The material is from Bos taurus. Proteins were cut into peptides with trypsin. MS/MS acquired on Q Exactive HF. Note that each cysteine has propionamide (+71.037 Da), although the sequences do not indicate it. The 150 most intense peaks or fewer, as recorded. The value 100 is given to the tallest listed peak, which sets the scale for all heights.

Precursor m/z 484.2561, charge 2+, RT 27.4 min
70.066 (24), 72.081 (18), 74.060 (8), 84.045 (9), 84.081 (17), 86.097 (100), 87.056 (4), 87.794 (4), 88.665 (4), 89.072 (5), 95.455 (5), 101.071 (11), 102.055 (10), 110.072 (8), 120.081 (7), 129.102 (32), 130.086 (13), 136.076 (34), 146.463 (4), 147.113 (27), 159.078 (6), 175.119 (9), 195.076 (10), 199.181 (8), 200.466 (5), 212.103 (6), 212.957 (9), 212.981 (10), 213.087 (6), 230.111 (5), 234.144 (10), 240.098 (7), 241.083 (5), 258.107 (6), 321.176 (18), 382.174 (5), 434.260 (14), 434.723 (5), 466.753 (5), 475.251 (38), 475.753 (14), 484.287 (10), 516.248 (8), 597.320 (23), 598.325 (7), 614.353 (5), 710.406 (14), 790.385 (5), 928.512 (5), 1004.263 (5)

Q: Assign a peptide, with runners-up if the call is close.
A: QEIYLSSK [high]

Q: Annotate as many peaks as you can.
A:
imm. E-H2O	84.045
imm. K-NH3	84.081
imm. L/I	86.097
a1+	101.071
imm. E	102.055
y1-H2O+	129.102
y1-NH3+	130.086
imm. Y	136.076
y1+	147.113
a2+	230.111
y2+	234.144
b2-H2O+	240.098
b2-NH3+	241.083
b2+	258.107
y3+	321.176
y4+	434.260
precursor-H2O++	475.251
precursor-H2O++ isotope	475.753
b4-H2O+	516.248
y5+	597.320
y5+ isotope	598.325
y6+	710.406

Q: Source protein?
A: Dmx like 1 (DMXL1, A0A3Q1NC20), residues 1121 to 1128.

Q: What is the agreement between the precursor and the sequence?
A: Theory gives m/z 484.2584; the error is then -4.7 ppm.